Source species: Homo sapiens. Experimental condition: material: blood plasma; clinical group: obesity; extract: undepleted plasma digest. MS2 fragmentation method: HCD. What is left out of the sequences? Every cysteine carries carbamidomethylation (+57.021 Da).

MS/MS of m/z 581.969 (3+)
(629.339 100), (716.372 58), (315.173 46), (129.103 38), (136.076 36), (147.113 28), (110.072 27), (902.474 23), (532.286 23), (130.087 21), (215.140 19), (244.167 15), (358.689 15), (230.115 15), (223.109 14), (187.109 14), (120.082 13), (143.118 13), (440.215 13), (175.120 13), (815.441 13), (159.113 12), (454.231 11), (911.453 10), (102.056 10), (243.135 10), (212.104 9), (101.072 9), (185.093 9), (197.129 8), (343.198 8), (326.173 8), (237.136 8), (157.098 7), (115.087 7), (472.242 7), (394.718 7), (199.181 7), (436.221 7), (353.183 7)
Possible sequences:
* ELTQPSSVSVSPGQTAR	confident, 99%
PTMs: none
Elemental formula: C72H122N22O28
Monoisotopic mass: 1742.8799 Da
Explained intensity: 62%
Backbone bonds with an ion: 8 of 16
Source protein: Immunoglobulin lambda variable 3-27 (IGLV3-27, P01718)
Protein positions: 22-38
Taxon: Homo sapiens
Residues whose order the peaks leave open: E1-L2, T3-Q4, P5-V8, G13-A16
Interpreted peaks: 101.072 is Imm-Q; 102.056 is a1; 157.098 is internal-PS-CO; 159.113 is internal-SV-CO; 175.120 is y1; 185.093 is internal-PS; 187.109 is internal-SV; 212.104 is internal-TQ-H2O; 215.140 is a2; 230.115 is internal-TQ; 243.135 is b2; 315.173 is y6^2+; 326.173 is b3-H2O; 343.198 is internal-LTQ; 358.689 is y7^2+; 454.231 is b4-H2O; 472.242 is b4; 532.286 is y5; 629.339 is y6; 716.372 is y7; 815.441 is y8; 902.474 is y9; 911.453 is b9-H2O